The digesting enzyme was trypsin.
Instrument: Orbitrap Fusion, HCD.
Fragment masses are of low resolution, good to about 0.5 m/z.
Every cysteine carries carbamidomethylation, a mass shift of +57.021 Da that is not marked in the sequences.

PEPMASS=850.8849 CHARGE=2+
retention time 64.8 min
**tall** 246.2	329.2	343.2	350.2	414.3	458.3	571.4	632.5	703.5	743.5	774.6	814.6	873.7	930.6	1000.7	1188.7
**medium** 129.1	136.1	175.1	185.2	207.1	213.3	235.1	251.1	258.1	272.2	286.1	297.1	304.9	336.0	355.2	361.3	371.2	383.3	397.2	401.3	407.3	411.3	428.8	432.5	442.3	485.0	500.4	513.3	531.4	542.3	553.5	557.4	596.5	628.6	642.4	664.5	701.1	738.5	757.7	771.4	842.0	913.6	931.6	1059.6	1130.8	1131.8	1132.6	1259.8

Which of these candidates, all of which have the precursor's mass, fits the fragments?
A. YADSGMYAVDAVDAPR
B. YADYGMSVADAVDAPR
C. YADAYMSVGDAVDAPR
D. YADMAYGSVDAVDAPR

B
For the b and y ions, the match counts are 12 for A, 18 for B, 9 for C and 10 for D.

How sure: 99%
Peak annotations: y1 175.1; y2 272.2; y3 343.2; y4 458.3; y5 557.4; y6 628.6; y7 743.5; y8 814.6; y9 913.6; y10 1000.7; y12 1188.7; b2 235.1; b3 350.2; b4 513.3; a5 542.3; prec-H2O++ 842.0